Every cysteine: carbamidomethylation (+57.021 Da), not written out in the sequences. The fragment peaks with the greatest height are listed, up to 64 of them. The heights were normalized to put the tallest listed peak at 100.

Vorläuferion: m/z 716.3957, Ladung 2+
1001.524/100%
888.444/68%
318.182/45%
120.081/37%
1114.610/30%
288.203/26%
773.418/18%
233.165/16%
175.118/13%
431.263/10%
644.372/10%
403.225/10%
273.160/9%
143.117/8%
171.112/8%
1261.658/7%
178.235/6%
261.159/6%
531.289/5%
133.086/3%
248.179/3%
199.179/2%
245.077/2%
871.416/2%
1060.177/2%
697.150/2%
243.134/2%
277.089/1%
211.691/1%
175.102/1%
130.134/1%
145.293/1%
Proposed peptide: GLFIIDELQN(deam)LR - 0.99
PTMs: deamidation on N10 | Theoretical neutral mass: 1430.7769 Da | Mass error: -0.1 ppm | Explained intensity: 91% | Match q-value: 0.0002 | Protein match: thioredoxin-dependent peroxiredoxin (LOC113493007, A0A7E5VE60) | Position in protein: 195-206 | Observed mass: 1430.777 Da | Residues the ladder does not order: G1-L2
Interpreted peaks:
y1	175.12
y2	288.20
y3	403.23
y4	531.29
y5	644.37
y6	773.42
y7	888.44
y8	1001.52
y9	1114.61
b2	171.11
b3	318.18
b4	431.26
y7-NH3	871.42
a2	143.12
int. LF-CO	233.17
int. EL	243.13
int. DE	245.08
int. LF	261.16
F immonium	120.08

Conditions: Species in the dataset: Spodoptera frugiperda and Trichoplusia ni. Experimental condition: strain: High Five; material: cells; extract: tryptic peptides, high pH reversed-phase prefractionated; method: MaxQuant Andromeda peak list, HCD FTMS. The proteins underwent trypsin digestion. The peak lists were processed by MaxQuant, which moves fragments of known charge to their 1+ m/z.